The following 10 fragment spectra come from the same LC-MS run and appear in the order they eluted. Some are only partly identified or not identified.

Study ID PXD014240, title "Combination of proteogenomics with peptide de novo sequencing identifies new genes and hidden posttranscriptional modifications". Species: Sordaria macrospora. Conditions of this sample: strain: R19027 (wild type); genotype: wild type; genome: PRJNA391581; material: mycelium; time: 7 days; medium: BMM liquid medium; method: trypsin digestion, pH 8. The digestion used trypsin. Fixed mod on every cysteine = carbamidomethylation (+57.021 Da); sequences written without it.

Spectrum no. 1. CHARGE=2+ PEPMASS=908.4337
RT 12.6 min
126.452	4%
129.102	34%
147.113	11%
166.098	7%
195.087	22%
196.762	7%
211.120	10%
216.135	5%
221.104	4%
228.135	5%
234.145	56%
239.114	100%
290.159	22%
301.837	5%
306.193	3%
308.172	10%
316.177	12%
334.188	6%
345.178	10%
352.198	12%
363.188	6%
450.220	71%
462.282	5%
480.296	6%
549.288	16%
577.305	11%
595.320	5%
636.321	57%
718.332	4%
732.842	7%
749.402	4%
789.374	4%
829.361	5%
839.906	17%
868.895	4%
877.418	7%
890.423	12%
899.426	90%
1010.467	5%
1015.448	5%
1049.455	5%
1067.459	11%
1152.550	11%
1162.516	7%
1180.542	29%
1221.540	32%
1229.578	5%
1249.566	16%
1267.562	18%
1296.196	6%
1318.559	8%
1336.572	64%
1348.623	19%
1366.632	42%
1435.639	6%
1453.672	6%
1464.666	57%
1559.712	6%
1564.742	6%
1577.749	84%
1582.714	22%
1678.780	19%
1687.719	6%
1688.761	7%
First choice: HTLKDN(-17.03)GGTCISVSESK, probability 70%
Peak labels:
126.452	4% ?
129.102	34% y_1-H2O+
147.113	11% y_1+
166.098	7% ?
195.087	22% ?
196.762	7% ?
211.120	10% a_2+
216.135	5% y_2-H2O+
221.104	4% b_2-H2O+
228.135	5% ?
234.145	56% y_2+
239.114	100% b_2+
290.159	22% ?
301.837	5% ?
306.193	3% ?
308.172	10% ?
316.177	12% ?
334.188	6% b_3-H2O+
345.178	10% y_3-H2O+
352.198	12% b_3+
363.188	6% y_3+
450.220	71% y_4+
462.282	5% b_4-H2O+
480.296	6% b_4+
549.288	16% y_5+
577.305	11% b_5-H2O+
595.320	5% b_5+
636.321	57% y_6+
718.332	4% b_14-H2O++
732.842	7% y_14++
749.402	4% y_7+
789.374	4% y_15++
829.361	5% ?
839.906	17% y_16++
868.895	4% ?
877.418	7% ?
890.423	12% ?
899.426	90% p-H2O++
1010.467	5% ?
1015.448	5% ?
1049.455	5% b_10-H2O+
1067.459	11% b_10+
1152.550	11% a_11+
1162.516	7% ?
1180.542	29% b_11+
1221.540	32% y_12+
1229.578	5% ?
1249.566	16% b_12-H2O+
1267.562	18% b_12+
1296.196	6% ?
1318.559	8% y_13-H2O+
1336.572	64% y_13+
1348.623	19% b_13-H2O+
1366.632	42% b_13+
1435.639	6% ?
1453.672	6% b_14+
1464.666	57% y_14+
1559.712	6% ?
1564.742	6% ?
1577.749	84% y_15+
1582.714	22% b_15+
1678.780	19% y_16+
1687.719	6% ?
1688.761	7% ?

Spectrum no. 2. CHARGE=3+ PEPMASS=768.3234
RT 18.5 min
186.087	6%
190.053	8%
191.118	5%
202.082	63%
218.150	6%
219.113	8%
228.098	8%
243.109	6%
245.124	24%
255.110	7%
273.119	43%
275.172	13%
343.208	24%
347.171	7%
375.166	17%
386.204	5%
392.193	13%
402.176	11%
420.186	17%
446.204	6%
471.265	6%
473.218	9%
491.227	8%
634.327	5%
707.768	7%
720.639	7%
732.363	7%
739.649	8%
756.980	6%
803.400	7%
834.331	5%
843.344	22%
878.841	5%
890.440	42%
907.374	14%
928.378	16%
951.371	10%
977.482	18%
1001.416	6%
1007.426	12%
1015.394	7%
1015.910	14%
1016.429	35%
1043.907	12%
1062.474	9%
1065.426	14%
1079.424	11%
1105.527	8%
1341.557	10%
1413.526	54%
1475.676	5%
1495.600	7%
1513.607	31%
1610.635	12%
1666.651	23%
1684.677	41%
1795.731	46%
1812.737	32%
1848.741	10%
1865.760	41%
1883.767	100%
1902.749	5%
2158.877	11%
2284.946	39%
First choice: SGGAFAQGNPSASAGDSASQNQGAK with a calcium ion in place of two protons (+37.947 Da) (unlocalised), probability 90%
Organism: Sordaria macrospora
Peak labels:
186.087	6% internal QG
190.053	8% ?
191.118	5% internal AF-CO
202.082	63% b_3+
218.150	6% y_2+
219.113	8% internal AF
228.098	8% ?
243.109	6% internal QN
245.124	24% a_4+
255.110	7% b_4-H2O+
273.119	43% b_4+
275.172	13% y_3+
343.208	24% ?
347.171	7% internal FAQ
375.166	17% ?
386.204	5% y_4-NH3+
392.193	13% a_5+
402.176	11% b_5-H2O+
420.186	17% b_5+
446.204	6% ?
471.265	6% ?
473.218	9% b_6-H2O+
491.227	8% b_6+
634.327	5% ?
707.768	7% ?
720.639	7% ?
732.363	7% y_7+
739.649	8% ?
756.980	6% ?
803.400	7% y_8+
834.331	5% y_18-NH3++
843.344	22% ?
878.841	5% ?
890.440	42% y_9+
907.374	14% ?
928.378	16% ?
951.371	10% ?
977.482	18% ?
1001.416	6% ?
1007.426	12% y_21-NH3++
1015.394	7% ?
1015.910	14% y_21++
1016.429	35% ?
1043.907	12% ?
1062.474	9% ?
1065.426	14% ?
1079.424	11% ?
1105.527	8% ?
1341.557	10% ?
1413.526	54% b_16+
1475.676	5% ?
1495.600	7% y_16-H2O+
1513.607	31% y_16+
1610.635	12% y_17-NH3+
1666.651	23% y_18-H2O+
1684.677	41% y_18+
1795.731	46% y_19-NH3+
1812.737	32% y_19+
1848.741	10% ?
1865.760	41% y_20-H2O+
1883.767	100% y_20+
1902.749	5% ?
2158.877	11% y_23+
2284.946	39% ?

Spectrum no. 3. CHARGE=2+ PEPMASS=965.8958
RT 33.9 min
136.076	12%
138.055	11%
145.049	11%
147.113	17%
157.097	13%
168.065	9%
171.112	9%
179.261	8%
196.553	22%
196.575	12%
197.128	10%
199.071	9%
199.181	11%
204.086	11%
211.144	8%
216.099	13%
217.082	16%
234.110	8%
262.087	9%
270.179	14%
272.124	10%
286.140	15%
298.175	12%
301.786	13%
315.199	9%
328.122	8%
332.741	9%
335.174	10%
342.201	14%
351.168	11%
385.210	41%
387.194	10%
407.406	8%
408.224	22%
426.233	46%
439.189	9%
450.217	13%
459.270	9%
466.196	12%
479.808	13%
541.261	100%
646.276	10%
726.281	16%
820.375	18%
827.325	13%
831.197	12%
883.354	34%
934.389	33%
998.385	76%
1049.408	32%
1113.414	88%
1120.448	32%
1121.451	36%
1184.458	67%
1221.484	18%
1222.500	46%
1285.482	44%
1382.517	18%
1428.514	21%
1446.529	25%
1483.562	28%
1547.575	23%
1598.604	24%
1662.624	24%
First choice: VGIDTCTADNGTMEN(+0.98)GM(+15.99)K, probability 95%
Mass error: +0.8 ppm
Share of listed intensity explained: 41%
Bond coverage: 12 of 17
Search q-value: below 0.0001
Organism: Sordaria macrospora
Peak labels:
136.076	12% ?
138.055	11% ?
145.049	11% ?
147.113	17% y_1+
157.097	13% b_2+
168.065	9% ?
171.112	9% ?
179.261	8% ?
196.553	22% ?
196.575	12% ?
197.128	10% ?
199.071	9% ?
199.181	11% ?
204.086	11% ?
211.144	8% ?
216.099	13% ?
217.082	16% ?
234.110	8% ?
262.087	9% ?
270.179	14% b_3+
272.124	10% ?
286.140	15% internal GID
298.175	12% ?
301.786	13% ?
315.199	9% ?
328.122	8% ?
332.741	9% ?
335.174	10% ?
342.201	14% ?
351.168	11% y_3+
385.210	41% b_4+
387.194	10% ?
407.406	8% ?
408.224	22% ?
426.233	46% ?
439.189	9% ?
450.217	13% ?
459.270	9% ?
466.196	12% y_4+
479.808	13% ?
541.261	100% ?
646.276	10% b_6+
726.281	16% y_6+
820.375	18% ?
827.325	13% y_7+
831.197	12% ?
883.354	34% ?
934.389	33% y_9-CH4SO+
998.385	76% y_9+
1049.408	32% ?
1113.414	88% y_10+
1120.448	32% y_11-CH4SO+
1121.451	36% y_11-CH4SO+ isotope
1184.458	67% y_11+
1221.484	18% ?
1222.500	46% ?
1285.482	44% y_12+
1382.517	18% ?
1428.514	21% y_13-NH3+
1446.529	25% ?
1483.562	28% ?
1547.575	23% ?
1598.604	24% ?
1662.624	24% ?

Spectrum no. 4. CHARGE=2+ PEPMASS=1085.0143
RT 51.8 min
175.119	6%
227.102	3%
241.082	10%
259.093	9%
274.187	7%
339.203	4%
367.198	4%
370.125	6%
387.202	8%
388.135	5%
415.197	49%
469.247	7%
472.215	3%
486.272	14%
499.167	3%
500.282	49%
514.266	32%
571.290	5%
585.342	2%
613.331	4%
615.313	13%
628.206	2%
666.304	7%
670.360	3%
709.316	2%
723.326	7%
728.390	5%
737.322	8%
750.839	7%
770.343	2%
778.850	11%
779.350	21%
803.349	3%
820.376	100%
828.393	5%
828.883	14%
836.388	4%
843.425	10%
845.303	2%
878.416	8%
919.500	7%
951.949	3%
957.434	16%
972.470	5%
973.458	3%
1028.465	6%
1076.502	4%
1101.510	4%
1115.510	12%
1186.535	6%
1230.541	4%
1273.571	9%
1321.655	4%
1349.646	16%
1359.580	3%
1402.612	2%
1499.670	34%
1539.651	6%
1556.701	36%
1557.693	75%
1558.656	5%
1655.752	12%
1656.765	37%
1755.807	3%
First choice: N(-17.03)GLFVVGPESASAHPGPACYR, probability 70%
Peak labels:
175.119	6% y_1+
227.102	3% internal PE
241.082	10% ?
259.093	9% ?
274.187	7% ?
339.203	4% ?
367.198	4% ?
370.125	6% ?
387.202	8% a_4+
388.135	5% ?
415.197	49% b_4+
469.247	7% ?
472.215	3% ?
486.272	14% a_5+
499.167	3% ?
500.282	49% ?
514.266	32% b_5+
571.290	5% ?
585.342	2% a_6+
613.331	4% b_6+
615.313	13% ?
628.206	2% ?
666.304	7% y_5+
670.360	3% b_7+
709.316	2% ?
723.326	7% y_6+
728.390	5% ?
737.322	8% ?
750.839	7% ?
770.343	2% y_15-NH3++
778.850	11% y_15++
779.350	21% ?
803.349	3% y_7-NH3+
820.376	100% y_7+
828.393	5% y_16++
828.883	14% ?
836.388	4% ?
843.425	10% ?
845.303	2% ?
878.416	8% ?
919.500	7% ?
951.949	3% ?
957.434	16% y_8+
972.470	5% ?
973.458	3% ?
1028.465	6% y_9+
1076.502	4% p-NH3++
1101.510	4% ?
1115.510	12% y_10+
1186.535	6% y_11+
1230.541	4% ?
1273.571	9% y_12+
1321.655	4% a_14+
1349.646	16% b_14+
1359.580	3% ?
1402.612	2% y_13+
1499.670	34% y_14+
1539.651	6% y_15-NH3+
1556.701	36% y_15+
1557.693	75% ?
1558.656	5% ?
1655.752	12% y_16+
1656.765	37% ?
1755.807	3% ?

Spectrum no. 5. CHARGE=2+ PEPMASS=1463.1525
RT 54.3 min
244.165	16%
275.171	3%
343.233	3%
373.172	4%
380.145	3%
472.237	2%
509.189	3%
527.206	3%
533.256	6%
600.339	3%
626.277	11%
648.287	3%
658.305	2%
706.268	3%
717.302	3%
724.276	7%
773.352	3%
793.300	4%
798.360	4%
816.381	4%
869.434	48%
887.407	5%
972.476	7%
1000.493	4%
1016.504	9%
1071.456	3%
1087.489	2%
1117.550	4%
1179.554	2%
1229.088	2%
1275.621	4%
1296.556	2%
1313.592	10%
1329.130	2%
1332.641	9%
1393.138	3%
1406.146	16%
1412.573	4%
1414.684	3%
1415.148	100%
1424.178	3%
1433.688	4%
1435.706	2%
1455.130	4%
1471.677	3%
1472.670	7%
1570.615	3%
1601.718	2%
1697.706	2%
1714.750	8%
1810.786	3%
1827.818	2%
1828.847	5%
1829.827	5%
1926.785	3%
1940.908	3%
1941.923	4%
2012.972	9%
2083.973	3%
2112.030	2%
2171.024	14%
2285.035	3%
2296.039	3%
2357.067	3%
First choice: TAAEVADSAALLNEGTPEDRVS(+79.97)DEEAGK, probability 95%
Mass error: -0.7 ppm
Share of listed intensity explained: 19%
Bond coverage: 9 of 27
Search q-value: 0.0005
Organism: Sordaria macrospora
Peak labels:
244.165	16% ?
275.171	3% y_3+
343.233	3% ?
373.172	4% b_4+
380.145	3% ?
472.237	2% b_5+
509.189	3% ?
527.206	3% ?
533.256	6% y_5+
600.339	3% ?
626.277	11% ?
648.287	3% y_6+
658.305	2% b_7+
706.268	3% ?
717.302	3% y_7-H3PO4+
724.276	7% ?
773.352	3% ?
793.300	4% ?
798.360	4% b_9-H2O+
816.381	4% b_9+
869.434	48% ?
887.407	5% b_10+
972.476	7% y_9-H3PO4+
1000.493	4% b_11+
1016.504	9% ?
1071.456	3% ?
1087.489	2% y_10-H3PO4+
1117.550	4% ?
1179.554	2% ?
1229.088	2% ?
1275.621	4% ?
1296.556	2% ?
1313.592	10% y_12-H3PO4+
1329.130	2% ?
1332.641	9% ?
1393.138	3% ?
1406.146	16% ?
1412.573	4% ?
1414.684	3% ?
1415.148	100% ?
1424.178	3% ?
1433.688	4% ?
1435.706	2% ?
1455.130	4% ?
1471.677	3% y_14-H3PO4+
1472.670	7% ?
1570.615	3% ?
1601.718	2% ?
1697.706	2% ?
1714.750	8% y_16-H3PO4+
1810.786	3% ?
1827.818	2% y_17-H3PO4+
1828.847	5% ?
1829.827	5% ?
1926.785	3% ?
1940.908	3% y_18-H3PO4+
1941.923	4% y_18-H3PO4+ isotope
2012.972	9% ?
2083.973	3% ?
2112.030	2% ?
2171.024	14% ?
2285.035	3% y_22-H3PO4+
2296.039	3% ?
2357.067	3% ?

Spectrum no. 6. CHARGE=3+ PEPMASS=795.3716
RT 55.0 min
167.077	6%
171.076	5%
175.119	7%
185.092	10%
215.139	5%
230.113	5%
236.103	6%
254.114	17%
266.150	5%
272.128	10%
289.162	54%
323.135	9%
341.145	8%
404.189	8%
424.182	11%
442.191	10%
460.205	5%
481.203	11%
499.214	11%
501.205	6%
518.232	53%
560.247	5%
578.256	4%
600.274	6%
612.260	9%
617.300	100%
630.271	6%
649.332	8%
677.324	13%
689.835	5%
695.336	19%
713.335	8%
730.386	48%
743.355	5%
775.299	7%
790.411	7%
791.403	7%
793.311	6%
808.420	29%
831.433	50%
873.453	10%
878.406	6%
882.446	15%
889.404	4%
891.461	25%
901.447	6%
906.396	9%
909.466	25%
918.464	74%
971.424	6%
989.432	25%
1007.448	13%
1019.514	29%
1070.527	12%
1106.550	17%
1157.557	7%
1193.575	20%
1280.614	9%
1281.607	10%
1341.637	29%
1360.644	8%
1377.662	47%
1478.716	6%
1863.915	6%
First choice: EATQS(+79.97)PVLTPSSSTSTLVNDNR, probability 80%; alternatively EAT(+79.97)QSPVLTPSSSTSTLVNDNR, probability 10%
Localization is not certain.
Organism: Sordaria macrospora
Peak labels (first sequence):
167.077	6% ?
171.076	5% ?
175.119	7% y_1+
185.092	10% internal PS
215.139	5% internal LT
230.113	5% internal TQ
236.103	6% ?
254.114	17% ?
266.150	5% ?
272.128	10% ?
289.162	54% y_2+
323.135	9% ?
341.145	8% ?
404.189	8% y_3+
424.182	11% ?
442.191	10% ?
460.205	5% internal PSSST
481.203	11% ?
499.214	11% b_5-H3PO4+
501.205	6% y_4-NH3+
518.232	53% y_4+
560.247	5% ?
578.256	4% ?
600.274	6% y_5-NH3+
612.260	9% ?
617.300	100% y_5+
630.271	6% ?
649.332	8% ?
677.324	13% ?
689.835	5% ?
695.336	19% b_7-H3PO4+
713.335	8% ?
730.386	48% y_6+
743.355	5% ?
775.299	7% b_7-H2O+
790.411	7% ?
791.403	7% ?
793.311	6% b_7+
808.420	29% b_8-H3PO4+
831.433	50% y_7+
873.453	10% ?
878.406	6% a_8+
882.446	15% ?
889.404	4% ?
891.461	25% ?
901.447	6% y_8-NH3+
906.396	9% b_8+
909.466	25% b_9-H3PO4+
918.464	74% y_8+
971.424	6% ?
989.432	25% b_9-H2O+
1007.448	13% b_9+
1019.514	29% y_9+
1070.527	12% ?
1106.550	17% y_10+
1157.557	7% ?
1193.575	20% y_11+
1280.614	9% y_12+
1281.607	10% y_12+ isotope
1341.637	29% ?
1360.644	8% y_13-NH3+
1377.662	47% y_13+
1478.716	6% y_14+
1863.915	6% ?

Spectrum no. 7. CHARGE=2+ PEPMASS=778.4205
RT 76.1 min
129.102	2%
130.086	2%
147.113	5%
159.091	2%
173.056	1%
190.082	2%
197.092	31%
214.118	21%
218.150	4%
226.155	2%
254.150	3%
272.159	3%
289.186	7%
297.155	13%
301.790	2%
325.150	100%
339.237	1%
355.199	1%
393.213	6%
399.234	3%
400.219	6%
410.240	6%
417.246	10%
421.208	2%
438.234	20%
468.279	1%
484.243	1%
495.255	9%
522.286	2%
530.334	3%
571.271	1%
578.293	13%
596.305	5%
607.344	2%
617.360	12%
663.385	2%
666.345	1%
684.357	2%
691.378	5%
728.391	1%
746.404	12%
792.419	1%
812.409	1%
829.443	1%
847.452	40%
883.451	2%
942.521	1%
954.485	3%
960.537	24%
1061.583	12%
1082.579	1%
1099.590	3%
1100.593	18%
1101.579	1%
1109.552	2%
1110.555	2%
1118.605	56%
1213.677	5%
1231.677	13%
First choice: VNQ(-17.03)IGTLTESIQAAK, probability 40%; alternatively VN(-17.03)QIGTLTESIQAAK, probability 35%
Localization is not certain.
Peak labels (first sequence):
129.102	2% y_1-H2O+
130.086	2% y_1-NH3+
147.113	5% y_1+
159.091	2% ?
173.056	1% ?
190.082	2% ?
197.092	31% b_2-NH3+
214.118	21% b_2+
218.150	4% y_2+
226.155	2% ?
254.150	3% ?
272.159	3% y_3-NH3+
289.186	7% y_3+
297.155	13% a_3+
301.790	2% ?
325.150	100% b_3+
339.237	1% ?
355.199	1% ?
393.213	6% ?
399.234	3% y_4-H2O+
400.219	6% y_4-NH3+
410.240	6% a_4+
417.246	10% y_4+
421.208	2% b_4-NH3+
438.234	20% b_4+
468.279	1% ?
484.243	1% ?
495.255	9% b_5+
522.286	2% y_10-H2O++
530.334	3% y_5+
571.271	1% ?
578.293	13% b_6-H2O+
596.305	5% b_6+
607.344	2% y_12-H2O++
617.360	12% y_6+
663.385	2% ?
666.345	1% ?
684.357	2% ?
691.378	5% b_7-H2O+
728.391	1% y_7-H2O+
746.404	12% y_7+
792.419	1% b_8-H2O+
812.409	1% ?
829.443	1% y_8-H2O+
847.452	40% y_8+
883.451	2% ?
942.521	1% y_9-H2O+
954.485	3% ?
960.537	24% y_9+
1061.583	12% y_10+
1082.579	1% ?
1099.590	3% ?
1100.593	18% y_11-H2O+
1101.579	1% y_11-NH3+
1109.552	2% ?
1110.555	2% ?
1118.605	56% y_11+
1213.677	5% y_12-H2O+
1231.677	13% y_12+

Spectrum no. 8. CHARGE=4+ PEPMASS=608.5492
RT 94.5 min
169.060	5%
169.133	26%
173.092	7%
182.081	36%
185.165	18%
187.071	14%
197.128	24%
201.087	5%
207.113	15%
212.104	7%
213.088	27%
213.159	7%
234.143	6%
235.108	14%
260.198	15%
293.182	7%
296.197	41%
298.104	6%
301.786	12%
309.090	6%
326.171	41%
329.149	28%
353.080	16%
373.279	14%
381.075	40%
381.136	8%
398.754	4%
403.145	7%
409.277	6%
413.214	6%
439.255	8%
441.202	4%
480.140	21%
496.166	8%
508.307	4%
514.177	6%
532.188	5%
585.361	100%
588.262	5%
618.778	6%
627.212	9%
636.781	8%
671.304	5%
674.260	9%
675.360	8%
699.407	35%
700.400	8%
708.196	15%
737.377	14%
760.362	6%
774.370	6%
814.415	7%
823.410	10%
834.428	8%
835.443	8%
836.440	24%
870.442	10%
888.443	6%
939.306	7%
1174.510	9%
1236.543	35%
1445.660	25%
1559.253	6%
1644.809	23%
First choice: AAEGETDIPVVIPDTWNPDILK and a calcium ion in place of two protons (+37.947 Da), position not fixed by the fragments, probability 40%
Peak labels:
169.060	5% ?
169.133	26% ?
173.092	7% ?
182.081	36% ?
185.165	18% ?
187.071	14% ?
197.128	24% ?
201.087	5% ?
207.113	15% ?
212.104	7% ?
213.088	27% ?
213.159	7% ?
234.143	6% ?
235.108	14% ?
260.198	15% y_2+
293.182	7% y_5++
296.197	41% internal PVV
298.104	6% ?
301.786	12% ?
309.090	6% ?
326.171	41% internal DIP
329.149	28% b_4+
353.080	16% ?
373.279	14% y_3+
381.075	40% ?
381.136	8% ?
398.754	4% ?
403.145	7% internal GETD
409.277	6% internal IPVV
413.214	6% ?
439.255	8% internal PDIL
441.202	4% ?
480.140	21% ?
496.166	8% ?
508.307	4% ?
514.177	6% ?
532.188	5% ?
585.361	100% y_5+
588.262	5% ?
618.778	6% y_10++
627.212	9% ?
636.781	8% ?
671.304	5% ?
674.260	9% b_7+
675.360	8% ?
699.407	35% y_6+
700.400	8% ?
708.196	15% ?
737.377	14% ?
760.362	6% ?
774.370	6% ?
814.415	7% y_14-NH3++
823.410	10% ?
834.428	8% ?
835.443	8% ?
836.440	24% ?
870.442	10% y_15-H2O++
888.443	6% ?
939.306	7% ?
1174.510	9% ?
1236.543	35% y_10+
1445.660	25% b_14+
1559.253	6% ?
1644.809	23% y_14+

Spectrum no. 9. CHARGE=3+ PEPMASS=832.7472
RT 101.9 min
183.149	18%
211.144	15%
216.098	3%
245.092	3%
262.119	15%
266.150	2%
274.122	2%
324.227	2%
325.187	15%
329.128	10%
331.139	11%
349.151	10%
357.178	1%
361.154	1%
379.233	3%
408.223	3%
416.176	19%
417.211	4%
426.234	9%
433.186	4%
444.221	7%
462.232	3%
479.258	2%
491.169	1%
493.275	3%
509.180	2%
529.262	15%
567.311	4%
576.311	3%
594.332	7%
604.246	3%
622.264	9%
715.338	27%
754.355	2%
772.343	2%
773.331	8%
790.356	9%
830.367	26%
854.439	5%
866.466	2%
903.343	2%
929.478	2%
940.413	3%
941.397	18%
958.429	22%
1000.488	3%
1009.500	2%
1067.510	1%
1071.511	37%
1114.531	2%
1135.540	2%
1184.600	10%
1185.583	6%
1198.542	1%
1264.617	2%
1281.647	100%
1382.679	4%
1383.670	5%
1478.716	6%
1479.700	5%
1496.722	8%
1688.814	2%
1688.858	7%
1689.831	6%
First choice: FNSLCPAPLNTPLLQDWLGD(-18.01)DK, probability 45%; alternatively FNSLCPAPLNTPLLQDWLGDD(-18.01)K, probability 45%
Localization is not certain.
Organism: Sordaria macrospora
Peak labels (first sequence):
183.149	18% internal PL-CO
211.144	15% internal PL
216.098	3% internal NT
245.092	3% b_2-NH3+
262.119	15% b_2+
266.150	2% internal PAP
274.122	2% internal LC
324.227	2% internal PLL
325.187	15% internal PLN
329.128	10% internal CPA
331.139	11% b_3-H2O+
349.151	10% b_3+
357.178	1% internal LQD
361.154	1% internal SLC
379.233	3% internal PAPL
408.223	3% ?
416.176	19% y_4+
417.211	4% ?
426.234	9% internal PLNT
433.186	4% ?
444.221	7% b_4-H2O+
462.232	3% b_4+
479.258	2% ?
491.169	1% ?
493.275	3% internal PAPLN
509.180	2% ?
529.262	15% y_5+
567.311	4% internal PLLQD
576.311	3% ?
594.332	7% ?
604.246	3% b_5-H2O+
622.264	9% b_5+
715.338	27% y_6+
754.355	2% ?
772.343	2% b_7-H2O+
773.331	8% b_7-NH3+
790.356	9% b_7+
830.367	26% y_7+
854.439	5% ?
866.466	2% ?
903.343	2% ?
929.478	2% y_17-NH3++
940.413	3% y_8-H2O+
941.397	18% y_8-NH3+
958.429	22% y_8+
1000.488	3% b_9+
1009.500	2% y_18-NH3++
1067.510	1% ?
1071.511	37% y_9+
1114.531	2% b_10+
1135.540	2% ?
1184.600	10% y_10+
1185.583	6% ?
1198.542	1% b_11-NH3+
1264.617	2% y_11-NH3+
1281.647	100% y_11+
1382.679	4% y_12+
1383.670	5% ?
1478.716	6% y_13-H2O+
1479.700	5% y_13-NH3+
1496.722	8% y_13+
1688.814	2% ?
1688.858	7% y_15-H2O+
1689.831	6% y_15-NH3+

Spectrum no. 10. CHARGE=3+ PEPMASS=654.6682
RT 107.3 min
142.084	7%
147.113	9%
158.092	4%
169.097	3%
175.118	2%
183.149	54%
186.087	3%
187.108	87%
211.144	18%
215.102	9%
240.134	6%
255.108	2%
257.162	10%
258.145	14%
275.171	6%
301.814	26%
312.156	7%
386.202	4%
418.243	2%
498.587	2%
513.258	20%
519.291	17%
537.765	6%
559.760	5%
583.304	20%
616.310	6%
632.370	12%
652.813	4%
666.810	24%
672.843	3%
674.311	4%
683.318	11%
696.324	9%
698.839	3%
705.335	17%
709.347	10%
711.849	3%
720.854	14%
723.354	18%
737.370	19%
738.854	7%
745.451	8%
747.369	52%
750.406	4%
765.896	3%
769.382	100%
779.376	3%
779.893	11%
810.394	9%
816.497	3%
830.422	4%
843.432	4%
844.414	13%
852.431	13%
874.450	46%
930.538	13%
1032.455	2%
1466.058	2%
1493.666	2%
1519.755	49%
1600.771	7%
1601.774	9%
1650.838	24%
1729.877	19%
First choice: DVPLPPFGQLTEIIEQK, carrying a calcium ion in place of two protons (+37.947 Da) at an undetermined site, probability 40%
Peak labels:
142.084	7% ?
147.113	9% y_1+
158.092	4% internal GQ-CO
169.097	3% ?
175.118	2% ?
183.149	54% internal PL-CO
186.087	3% internal GQ
187.108	87% a_2+
211.144	18% internal PL
215.102	9% b_2+
240.134	6% ?
255.108	2% ?
257.162	10% y_2-H2O+
258.145	14% y_2-NH3+
275.171	6% y_2+
301.814	26% ?
312.156	7% b_3+
386.202	4% y_3-H2O+
418.243	2% ?
498.587	2% ?
513.258	20% ?
519.291	17% ?
537.765	6% ?
559.760	5% ?
583.304	20% y_15+++
616.310	6% ?
632.370	12% ?
652.813	4% ?
666.810	24% ?
672.843	3% ?
674.311	4% ?
683.318	11% ?
696.324	9% ?
698.839	3% ?
705.335	17% ?
709.347	10% ?
711.849	3% y_12-H2O++
720.854	14% y_12++
723.354	18% ?
737.370	19% ?
738.854	7% ?
745.451	8% ?
747.369	52% ?
750.406	4% ?
765.896	3% ?
769.382	100% y_13++
779.376	3% ?
779.893	11% ?
810.394	9% ?
816.497	3% ?
830.422	4% ?
843.432	4% ?
844.414	13% ?
852.431	13% ?
874.450	46% y_15++
930.538	13% ?
1032.455	2% ?
1466.058	2% ?
1493.666	2% ?
1519.755	49% y_13-H2O+
1600.771	7% ?
1601.774	9% ?
1650.838	24% y_14+
1729.877	19% y_15-H2O+